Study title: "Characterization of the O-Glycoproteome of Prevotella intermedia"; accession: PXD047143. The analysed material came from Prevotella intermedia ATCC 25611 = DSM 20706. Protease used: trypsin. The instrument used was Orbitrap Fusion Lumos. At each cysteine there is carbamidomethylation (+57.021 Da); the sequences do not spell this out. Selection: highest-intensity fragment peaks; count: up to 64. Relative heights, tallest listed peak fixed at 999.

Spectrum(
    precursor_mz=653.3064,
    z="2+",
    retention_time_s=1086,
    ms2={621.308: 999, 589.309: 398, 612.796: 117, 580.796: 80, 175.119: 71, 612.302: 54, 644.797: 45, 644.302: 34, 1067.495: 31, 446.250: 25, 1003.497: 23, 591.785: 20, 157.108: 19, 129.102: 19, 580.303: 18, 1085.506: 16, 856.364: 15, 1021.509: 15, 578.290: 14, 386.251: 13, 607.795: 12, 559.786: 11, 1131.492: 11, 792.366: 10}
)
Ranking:
  RPM[+15.9949]YYEM[+15.9949]KR [0.90]
Mods: oxidation on M3 and oxidation on M7
Chemical formula: C56H88N16O16S2
Calculated mass: 1304.6006 Da
Mass error: -1.8 ppm
Matched intensity: 61%
Bonds covered: 2 of 8
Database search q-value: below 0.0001
Measured neutral mass: 1304.598 Da
Order taken from the database: R1-E6, M7-K8
Identified fragments: 175.119 is y1; 856.364 is b6; 1131.492 is b8; 157.108 is y1-H2O; 386.251 is y3-CH4SO; 1085.506 is y8-CH4SO; 792.366 is b6-CH4SO; 1067.495 is b8-CH4SO; 621.308 is prec-CH4SO++; 644.302 is prec-H2O++; 644.797 is prec-NH3++